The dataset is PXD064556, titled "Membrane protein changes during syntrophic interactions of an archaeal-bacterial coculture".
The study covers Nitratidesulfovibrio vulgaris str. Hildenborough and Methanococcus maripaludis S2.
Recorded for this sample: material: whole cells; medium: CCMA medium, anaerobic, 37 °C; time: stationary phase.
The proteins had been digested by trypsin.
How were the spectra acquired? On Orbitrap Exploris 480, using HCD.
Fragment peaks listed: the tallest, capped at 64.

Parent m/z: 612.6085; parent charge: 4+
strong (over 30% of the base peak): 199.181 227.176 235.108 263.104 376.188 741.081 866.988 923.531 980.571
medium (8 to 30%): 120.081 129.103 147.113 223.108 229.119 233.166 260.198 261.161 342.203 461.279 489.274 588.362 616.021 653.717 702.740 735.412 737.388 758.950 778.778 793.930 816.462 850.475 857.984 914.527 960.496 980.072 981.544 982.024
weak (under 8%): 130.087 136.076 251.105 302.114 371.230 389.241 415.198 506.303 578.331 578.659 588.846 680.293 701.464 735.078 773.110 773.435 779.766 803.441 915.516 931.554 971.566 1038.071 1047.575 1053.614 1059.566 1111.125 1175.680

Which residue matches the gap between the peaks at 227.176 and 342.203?
The observed gap, 115.027, agrees with the residue mass of aspartate (D), 115.027.

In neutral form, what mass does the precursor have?
Taking the proton mass 1.00728 off the m/z and then multiplying by 4 gives 2446.405 Da.

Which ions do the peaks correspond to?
[(147.113, "y1 +K"), (260.198, "y2 +L"), (389.241, "y3 +E"), (701.464, "y6 +IAK"), (931.554, "y8 +TE"), (1175.680, "y10 +PF"), (758.950, "y13^2 +GRK"), (506.303, "y13^3"), (816.462, "y14^2 +D"), (866.988, "y15^2 +T"), (578.331, "y15^3"), (923.531, "y16^2 +I"), (616.021, "y16^3"), (980.072, "y17^2 +L"), (653.717, "y17^3"), (1053.614, "y18^2 +F"), (702.740, "y18^3"), (1111.125, "y19^2 +D"), (741.081, "y19^3"), (778.778, "y20^3 +L"), (227.176, "b2 +IL"), (342.203, "b3 +D"), (489.274, "b4 +F"), (129.103, "y1-H2O"), (130.087, "y1-NH3"), (371.230, "y3-H2O"), (914.527, "y8-NH3"), (857.984, "y15-H2O^2"), (971.566, "y17-NH3^2"), (199.181, "a2"), (461.279, "a4"), (229.119, "internal LD"), (233.166, "internal FL-CO"), (235.108, "internal DF-CO"), (261.161, "internal FL"), (263.104, "internal DF"), (376.188, "internal LDF"), (120.081, "imm(F)"), (980.571, "y17^2 isotope")]

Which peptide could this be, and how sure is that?
#1 ILDFLITDGRKPFTEIAKELK 99%